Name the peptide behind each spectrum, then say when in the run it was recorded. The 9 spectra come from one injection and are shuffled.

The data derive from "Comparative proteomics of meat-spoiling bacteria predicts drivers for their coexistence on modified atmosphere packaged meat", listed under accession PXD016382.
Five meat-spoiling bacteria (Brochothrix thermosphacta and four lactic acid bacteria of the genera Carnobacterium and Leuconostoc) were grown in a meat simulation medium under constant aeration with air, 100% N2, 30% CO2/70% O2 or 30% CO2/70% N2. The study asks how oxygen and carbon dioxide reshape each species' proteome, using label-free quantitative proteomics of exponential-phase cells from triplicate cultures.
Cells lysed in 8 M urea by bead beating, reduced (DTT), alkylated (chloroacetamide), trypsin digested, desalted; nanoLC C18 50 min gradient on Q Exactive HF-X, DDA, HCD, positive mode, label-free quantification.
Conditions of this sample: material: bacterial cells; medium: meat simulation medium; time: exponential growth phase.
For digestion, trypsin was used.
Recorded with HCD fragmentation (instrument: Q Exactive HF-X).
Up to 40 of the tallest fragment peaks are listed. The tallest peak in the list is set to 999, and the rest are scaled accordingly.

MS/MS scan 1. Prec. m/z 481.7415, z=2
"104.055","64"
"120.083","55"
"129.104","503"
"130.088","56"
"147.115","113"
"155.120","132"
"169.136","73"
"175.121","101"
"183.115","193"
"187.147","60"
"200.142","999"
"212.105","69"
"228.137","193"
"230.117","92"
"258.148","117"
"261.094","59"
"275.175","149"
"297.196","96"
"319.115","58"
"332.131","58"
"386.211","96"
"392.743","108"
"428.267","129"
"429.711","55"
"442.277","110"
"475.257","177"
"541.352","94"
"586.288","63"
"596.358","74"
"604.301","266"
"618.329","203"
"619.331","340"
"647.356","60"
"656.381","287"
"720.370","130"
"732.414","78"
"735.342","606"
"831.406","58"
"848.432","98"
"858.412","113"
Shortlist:
1) NLMEAEQK (almost certain, 99%)
Labelled peaks: y1 (147.115) | y2 (275.175) | y4 (475.257) | y5 (604.301) | y6 (735.342) | y7 (848.432) | b2 (228.137) | y1-H2O (129.104) | y1-NH3 (130.088) | y2-NH3 (258.148) | y3-H2O (386.211) | y5-H2O (586.288) | y7-NH3 (831.406) | a2 (200.142) | internal ME (261.094) | internal MEA (332.131) | immonium M (104.055)
Recorded at 29.8 min

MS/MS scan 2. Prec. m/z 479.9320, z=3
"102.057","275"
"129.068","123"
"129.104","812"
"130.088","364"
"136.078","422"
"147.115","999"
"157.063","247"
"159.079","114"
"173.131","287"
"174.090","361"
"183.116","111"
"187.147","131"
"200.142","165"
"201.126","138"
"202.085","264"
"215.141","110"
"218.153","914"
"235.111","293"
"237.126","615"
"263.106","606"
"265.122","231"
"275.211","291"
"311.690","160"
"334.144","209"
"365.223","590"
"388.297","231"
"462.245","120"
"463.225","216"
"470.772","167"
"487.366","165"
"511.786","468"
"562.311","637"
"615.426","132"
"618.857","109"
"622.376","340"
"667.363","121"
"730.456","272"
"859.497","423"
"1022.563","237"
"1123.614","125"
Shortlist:
1) NSLTYEDQVIKK (almost certain, 99%)
Labelled peaks: y1 (147.115) | y2 (275.211) | y3 (388.297) | y4 (487.366) | y5 (615.426) | y6 (730.456) | y7 (859.497) | y8 (1022.563) | y8++ (511.786) | y9 (1123.614) | y9++ (562.311) | y10++ (618.857) | b2 (202.085) | y1-H2O (129.104) | y1-NH3 (130.088) | a2 (174.090) | internal SL-CO (173.131) | internal SL-H2O (183.116) | internal LT-CO (187.147) | internal SL (201.126) | internal LT (215.141) | internal TY-CO (237.126) | internal TY (265.122) | immonium E (102.057) | immonium Y (136.078)
Recorded at 35.5 min

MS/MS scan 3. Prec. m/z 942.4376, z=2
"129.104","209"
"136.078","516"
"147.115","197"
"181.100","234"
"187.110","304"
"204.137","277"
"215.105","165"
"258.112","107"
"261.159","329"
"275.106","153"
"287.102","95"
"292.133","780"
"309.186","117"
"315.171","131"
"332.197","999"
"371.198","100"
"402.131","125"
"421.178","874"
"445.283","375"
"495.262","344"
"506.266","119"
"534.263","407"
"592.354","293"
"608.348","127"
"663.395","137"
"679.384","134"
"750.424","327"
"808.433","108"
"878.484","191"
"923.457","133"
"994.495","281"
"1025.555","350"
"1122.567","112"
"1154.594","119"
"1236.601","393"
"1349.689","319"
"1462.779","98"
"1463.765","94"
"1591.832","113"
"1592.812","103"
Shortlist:
1) DVDGNDNEFQSAFIANK (almost certain, 99%)
Labelled peaks: y1 (147.115) | y2 (261.159) | y3 (332.197) | y4 (445.283) | y5 (592.354) | y6 (663.395) | y7 (750.424) | y8 (878.484) | y9 (1025.555) | y10 (1154.594) | b2 (215.105) | y1-H2O (129.104) | y3-NH3 (315.171) | a2 (187.110) | internal DGN (287.102) | internal DGND (402.131)
Probably mixed in: YQEIINQADEALYQGK (2+, m/z 941.98): y2 (204.137) | b2 (292.133) | b3 (421.178) | y4 (495.262) | b4 (534.263) | y5 (608.348) | y6 (679.384) | y7 (808.433) | y8 (923.457) | y9 (994.495) | y11 (1236.601) | y12 (1349.689) | y13 (1462.779)
Recorded at 48.9 min

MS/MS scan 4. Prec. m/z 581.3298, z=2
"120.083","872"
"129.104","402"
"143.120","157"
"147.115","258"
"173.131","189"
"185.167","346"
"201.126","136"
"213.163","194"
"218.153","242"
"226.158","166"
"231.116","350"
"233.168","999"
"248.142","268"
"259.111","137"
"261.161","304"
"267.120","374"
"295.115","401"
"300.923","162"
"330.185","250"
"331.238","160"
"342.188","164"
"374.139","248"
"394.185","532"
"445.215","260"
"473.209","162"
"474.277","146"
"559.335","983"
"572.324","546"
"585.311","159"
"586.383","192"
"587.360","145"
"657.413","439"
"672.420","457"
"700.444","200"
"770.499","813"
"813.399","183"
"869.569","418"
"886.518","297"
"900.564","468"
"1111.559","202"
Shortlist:
1) QFDVLPMIAK (almost certain, 99%)
Labelled peaks: y1 (147.115) | y2 (218.153) | y3 (331.238) | y5 (559.335) | y6 (672.420) | y8 (886.518) | y1-H2O (129.104) | y2-NH3 (201.126) | b2-NH3 (259.111) | b3-NH3 (374.139) | b4-NH3 (473.209) | b5-H2O (585.311) | a2 (248.142) | prec-H2O++ (572.324) | internal LPM (342.188) | immonium F (120.083)
Recorded at 57.1 min

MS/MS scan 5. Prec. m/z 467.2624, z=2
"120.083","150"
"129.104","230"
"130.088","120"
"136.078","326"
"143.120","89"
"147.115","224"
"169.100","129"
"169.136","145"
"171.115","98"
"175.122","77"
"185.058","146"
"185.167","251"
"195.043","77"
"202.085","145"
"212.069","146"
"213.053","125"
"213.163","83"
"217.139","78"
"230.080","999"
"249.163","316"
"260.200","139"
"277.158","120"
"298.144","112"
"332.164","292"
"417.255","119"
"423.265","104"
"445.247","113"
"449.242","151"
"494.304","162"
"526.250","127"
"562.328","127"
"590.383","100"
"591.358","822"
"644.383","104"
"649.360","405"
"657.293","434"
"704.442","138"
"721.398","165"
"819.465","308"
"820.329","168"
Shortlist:
1) DNLPAYLK (almost certain, 99%)
Labelled peaks: y1 (147.115) | y2 (260.200) | y3 (423.265) | y4 (494.304) | y5 (591.358) | y6 (704.442) | b2 (230.080) | y1-H2O (129.104) | y1-NH3 (130.088) | b2-H2O (212.069) | b2-NH3 (213.053) | b6-NH3 (657.293) | a2 (202.085) | internal PA (169.100) | internal YL-CO (249.163) | internal YL (277.158) | internal PAY (332.164) | immonium Y (136.078)
Probably mixed in: LGISLSGTGK (2+, m/z 466.78): b2 (171.115) | y5 (449.242) | y6 (562.328) | y7 (649.360) | y9 (819.465)
Recorded at 43.6 min

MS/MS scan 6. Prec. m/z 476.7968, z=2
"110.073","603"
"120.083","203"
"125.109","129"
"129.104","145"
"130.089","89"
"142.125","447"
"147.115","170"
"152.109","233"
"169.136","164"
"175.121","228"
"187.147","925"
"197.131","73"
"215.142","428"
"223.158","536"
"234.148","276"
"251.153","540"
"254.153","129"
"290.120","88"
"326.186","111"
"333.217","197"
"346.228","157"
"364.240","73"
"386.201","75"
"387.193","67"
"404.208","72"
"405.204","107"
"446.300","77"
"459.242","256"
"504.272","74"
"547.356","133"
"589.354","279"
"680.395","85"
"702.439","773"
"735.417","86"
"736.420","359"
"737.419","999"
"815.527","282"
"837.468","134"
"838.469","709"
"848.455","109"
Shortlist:
1) HLIFVPAR (almost certain, 99%)
Labelled peaks: y1 (175.121) | y5 (589.354) | y6 (702.439) | y7 (815.527) | b2 (251.153) | b3 (364.240) | y3-NH3 (326.186) | b3-H2O (346.228) | a2 (223.158) | immonium H (110.073) | immonium F (120.083)
Probably mixed in: LTGMTLVSK (2+, m/z 475.28): y1 (147.115) | b2 (215.142) | y2 (234.148) | y3 (333.217) | y4 (446.300) | y5 (547.356) | y7 (735.417)
Recorded at 42.1 min

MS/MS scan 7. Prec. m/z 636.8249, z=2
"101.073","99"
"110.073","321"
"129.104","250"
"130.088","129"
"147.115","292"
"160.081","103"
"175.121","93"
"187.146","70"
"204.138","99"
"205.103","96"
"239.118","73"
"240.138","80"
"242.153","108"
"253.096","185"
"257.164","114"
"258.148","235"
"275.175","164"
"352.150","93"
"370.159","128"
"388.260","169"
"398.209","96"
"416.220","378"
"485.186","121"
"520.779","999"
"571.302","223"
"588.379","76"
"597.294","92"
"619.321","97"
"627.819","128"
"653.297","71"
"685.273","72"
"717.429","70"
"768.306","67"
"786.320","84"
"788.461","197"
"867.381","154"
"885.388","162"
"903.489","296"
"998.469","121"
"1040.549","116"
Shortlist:
1) MTHDAETVLQK (almost certain, 99%)
Labelled peaks: y1 (147.115) | y2 (275.175) | y3 (388.260) | y5 (588.379) | y6 (717.429) | y7 (788.461) | y8 (903.489) | y9 (1040.549) | y9++ (520.779) | y10++ (571.302) | b3 (370.159) | b4 (485.186) | b6 (685.273) | b7 (786.320) | b8 (885.388) | b9 (998.469) | y1-H2O (129.104) | y1-NH3 (130.088) | y2-H2O (257.164) | y2-NH3 (258.148) | b3-H2O (352.150) | b7-H2O (768.306) | b8-H2O (867.381) | a2 (205.103) | prec-H2O++ (627.819) | internal TH (239.118) | internal LQ (242.153) | internal HD (253.096) | immonium Q (101.073) | immonium H (110.073)
Recorded at 30.5 min

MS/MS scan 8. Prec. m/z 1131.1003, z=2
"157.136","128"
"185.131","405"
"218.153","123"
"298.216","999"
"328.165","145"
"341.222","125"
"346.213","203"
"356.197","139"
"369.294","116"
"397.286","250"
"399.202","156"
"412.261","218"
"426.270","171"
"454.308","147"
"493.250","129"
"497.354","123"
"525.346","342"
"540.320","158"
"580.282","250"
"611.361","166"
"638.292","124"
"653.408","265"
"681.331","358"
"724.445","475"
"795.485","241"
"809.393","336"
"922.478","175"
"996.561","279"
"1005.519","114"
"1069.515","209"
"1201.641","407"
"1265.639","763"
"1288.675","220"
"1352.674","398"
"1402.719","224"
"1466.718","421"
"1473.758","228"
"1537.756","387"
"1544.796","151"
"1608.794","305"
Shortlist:
1) AILVGAQAANSPVM[+15.9949]IQTSM[+15.9949]GAAK (almost certain, 99%)
Labelled peaks: y2 (218.153) | y4 (346.213) | y5 (493.250) | y6 (580.282) | y7 (681.331) | y8 (809.393) | y9 (922.478) | y10 (1069.515) | y12 (1265.639) | y13 (1352.674) | y14 (1466.718) | y15 (1537.756) | y16 (1608.794) | b2 (185.131) | b3 (298.216) | b4 (397.286) | b5 (454.308) | b6 (525.346) | b7 (653.408) | b8 (724.445) | b9 (795.485) | b11 (996.561) | y10-CH4SO (1005.519) | y12-CH4SO (1201.641) | y13-CH4SO (1288.675) | y14-CH4SO (1402.719) | y15-CH4SO (1473.758) | y16-CH4SO (1544.796) | a2 (157.136) | a4 (369.294) | a6 (497.354) | internal GAQA (328.165) | internal LVGA (341.222) | internal VGAQ (356.197)
Recorded at 46.1 min

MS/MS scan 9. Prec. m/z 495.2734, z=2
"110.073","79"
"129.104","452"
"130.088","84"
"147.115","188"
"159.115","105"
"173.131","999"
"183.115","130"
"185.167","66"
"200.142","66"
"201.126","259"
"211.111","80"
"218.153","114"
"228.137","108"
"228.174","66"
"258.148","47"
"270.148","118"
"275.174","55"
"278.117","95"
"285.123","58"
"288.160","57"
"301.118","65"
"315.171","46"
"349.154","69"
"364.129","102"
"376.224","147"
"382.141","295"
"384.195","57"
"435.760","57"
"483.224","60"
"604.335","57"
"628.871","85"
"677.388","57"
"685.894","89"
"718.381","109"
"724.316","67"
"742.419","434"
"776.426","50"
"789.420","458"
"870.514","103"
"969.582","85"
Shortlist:
1) SIANDITQK (almost certain, 99%)
Labelled peaks: y1 (147.115) | y2 (275.174) | y3 (376.224) | y5 (604.335) | y6 (718.381) | y7 (789.420) | b2 (201.126) | y1-H2O (129.104) | y1-NH3 (130.088) | y2-NH3 (258.148) | b2-H2O (183.115) | b5-H2O (483.224) | a2 (173.131) | internal AND (301.118)
Probably mixed in: LNSTVVKPANEAIK (3+, m/z 495.29): b2 (228.137) | b3 (315.171) | y7 (742.419) | y8 (870.514) | y9 (969.582)
Recorded at 33.4 min